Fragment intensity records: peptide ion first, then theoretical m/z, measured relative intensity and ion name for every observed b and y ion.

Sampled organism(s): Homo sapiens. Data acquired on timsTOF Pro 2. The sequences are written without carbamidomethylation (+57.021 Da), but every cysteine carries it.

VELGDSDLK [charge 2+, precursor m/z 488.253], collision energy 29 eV
pico m/z 229.118, int. 84 b2
pico m/z 260.197, int. 100 y2
pico m/z 462.256, int. 77 y4
pico m/z 577.283, int. 14 y5
pico m/z 634.304, int. 33 y6
pico m/z 747.388, int. 90 y7
pico m/z 876.431, int. 14 y8

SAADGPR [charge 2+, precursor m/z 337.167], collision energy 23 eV
pico m/z 272.172, int. 5 y2
pico m/z 329.193, int. 100 y3
pico m/z 444.220, int. 46 y4
pico m/z 515.257, int. 90 y5
pico m/z 586.294, int. 34 y6

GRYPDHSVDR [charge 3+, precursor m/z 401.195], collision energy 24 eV
pico m/z 290.146, int. 58 y2
pico m/z 307.156, int. 23 y5++
pico m/z 363.670, int. 73 b6++
pico m/z 364.670, int. 54 y6++
pico m/z 377.193, int. 29 b3
pico m/z 389.214, int. 68 y3
pico m/z 407.186, int. 13 b7++
pico m/z 413.196, int. 79 y7++
pico m/z 476.246, int. 100 y4
pico m/z 494.728, int. 67 y8++
pico m/z 514.233, int. 59 b9++
pico m/z 589.273, int. 61 b5
pico m/z 613.305, int. 33 y5
pico m/z 726.332, int. 53 b6

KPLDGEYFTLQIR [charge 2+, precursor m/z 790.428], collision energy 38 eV
pico m/z 288.203, int. 99 y2
pico m/z 339.239, int. 67 b3
pico m/z 416.262, int. 14 y3
pico m/z 454.266, int. 38 b4
pico m/z 511.287, int. 16 b5
pico m/z 529.346, int. 55 y4
pico m/z 630.393, int. 72 y5
pico m/z 640.330, int. 32 b6
pico m/z 777.462, int. 64 y6
pico m/z 803.393, int. 29 b7
pico m/z 940.525, int. 100 y7
pico m/z 950.462, int. 62 b8
pico m/z 1069.568, int. 49 y8
pico m/z 1126.589, int. 14 y9
pico m/z 1241.616, int. 58 y10
pico m/z 1354.700, int. 61 y11
pico m/z 1451.753, int. 35 y12

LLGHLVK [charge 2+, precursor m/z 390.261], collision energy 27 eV
pico m/z 246.181, int. 16 y2
pico m/z 359.265, int. 11 y3
pico m/z 421.256, int. 100 b4
pico m/z 496.324, int. 44 y4
pico m/z 553.346, int. 39 y5
pico m/z 633.408, int. 63 b6
pico m/z 666.430, int. 84 y6

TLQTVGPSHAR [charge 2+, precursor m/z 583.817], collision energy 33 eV
pico m/z 343.198, int. 11 b3
pico m/z 444.245, int. 25 b4
pico m/z 470.247, int. 9 y4
pico m/z 567.300, int. 23 y5
pico m/z 600.335, int. 21 b6
pico m/z 624.321, int. 100 y6
pico m/z 723.390, int. 17 y7
pico m/z 824.437, int. 22 y8
pico m/z 952.496, int. 15 y9